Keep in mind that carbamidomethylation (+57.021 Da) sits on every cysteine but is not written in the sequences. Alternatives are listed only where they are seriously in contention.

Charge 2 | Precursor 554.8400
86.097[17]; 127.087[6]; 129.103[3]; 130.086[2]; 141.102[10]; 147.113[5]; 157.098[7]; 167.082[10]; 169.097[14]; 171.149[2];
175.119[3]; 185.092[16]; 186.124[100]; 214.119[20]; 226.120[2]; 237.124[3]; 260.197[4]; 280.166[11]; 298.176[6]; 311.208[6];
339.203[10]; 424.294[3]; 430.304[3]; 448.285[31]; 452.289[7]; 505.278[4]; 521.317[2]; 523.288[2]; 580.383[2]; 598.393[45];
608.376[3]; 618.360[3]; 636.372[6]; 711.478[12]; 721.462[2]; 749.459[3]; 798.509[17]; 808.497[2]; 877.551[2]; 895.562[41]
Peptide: NVPSLPAGILK (secure)
Modifications: none | Chemical formula: C51H89N13O14 | Error: +0.2 ppm | Bonds covered: 7 of 10 | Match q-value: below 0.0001 | Source protein: Pyrroline-5-carboxylate reductase catalytic N-terminal domain-containing protein (FRAAL3018, Q0RLE2) | Organism: Frankia alni | Precursor neutral mass: 1107.665 Da | Stretches of unproven order: N1-V2, P6-A7, G8-I9
Annotated peaks: 86.097 -> L/I immonium, 129.103 -> y1-18, 130.086 -> y1-17, 141.102 -> internal-PA-28, 147.113 -> y1, 157.098 -> internal-PS-28, 167.082 -> internal-PS-18, 169.097 -> internal-PA, 185.092 -> internal-PS, 186.124 -> a2, 214.119 -> b2, 226.120 -> internal-PAG, 260.197 -> y2, 280.166 -> internal-PSL-18, 298.176 -> internal-PSL, 339.203 -> internal-LPAG, 430.304 -> y4, 448.285 -> y9(2+), 452.289 -> internal-PAGIL, 523.288 -> internal-PSLPAG, 598.393 -> y6, 711.478 -> y7, 798.509 -> y8, 877.551 -> y9-18, 895.562 -> y9

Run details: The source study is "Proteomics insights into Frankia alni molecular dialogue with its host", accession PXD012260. Species sampled: Frankia alni ACN14a. Experimental condition: strain: ACN14a. The peptides come from proteins digested with trypsin. Instrument of acquisition: Q Exactive.